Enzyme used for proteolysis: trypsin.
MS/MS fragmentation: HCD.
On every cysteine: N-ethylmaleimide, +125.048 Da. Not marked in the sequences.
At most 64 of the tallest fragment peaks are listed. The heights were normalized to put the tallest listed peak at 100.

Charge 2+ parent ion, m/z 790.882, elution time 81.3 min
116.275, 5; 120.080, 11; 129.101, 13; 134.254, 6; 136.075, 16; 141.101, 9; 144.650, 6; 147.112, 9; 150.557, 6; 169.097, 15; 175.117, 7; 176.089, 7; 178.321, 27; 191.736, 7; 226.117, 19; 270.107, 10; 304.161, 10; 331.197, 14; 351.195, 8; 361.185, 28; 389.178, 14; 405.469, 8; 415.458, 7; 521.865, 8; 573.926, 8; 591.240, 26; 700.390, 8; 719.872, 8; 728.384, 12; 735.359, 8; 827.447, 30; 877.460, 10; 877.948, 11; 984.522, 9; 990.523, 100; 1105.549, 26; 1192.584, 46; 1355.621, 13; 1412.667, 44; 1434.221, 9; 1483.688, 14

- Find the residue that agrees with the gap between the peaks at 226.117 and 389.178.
  Spacing 163.061 -> tyrosine (Y), residue mass 163.063.

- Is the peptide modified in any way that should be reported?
  Negative.

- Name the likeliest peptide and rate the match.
  1. PAGYSDPFSLLEER [very strong]

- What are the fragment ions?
  120.080: imm F; 136.075: imm Y; 141.101: a2; 169.097: b2; 175.117: y1; 226.117: b3; 304.161: y2; 361.185: a4; 389.178: b4; 591.240: b6; 728.384: y6-H2O; 990.523: y8; 1105.549: y9; 1192.584: y10; 1355.621: y11; 1412.667: y12; 1483.688: y13

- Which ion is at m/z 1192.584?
  m/z 1192.584 is identified as y10, representing the last 10 residues (SDPFSLLEER), charge 1+.

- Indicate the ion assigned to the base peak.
  The annotation at m/z 990.523 is y8, which stands for the last 8 residues (PFSLLEER), charge 1+.

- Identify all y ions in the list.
  y1, y2, y8, y9, y10, y11, y12 and y13.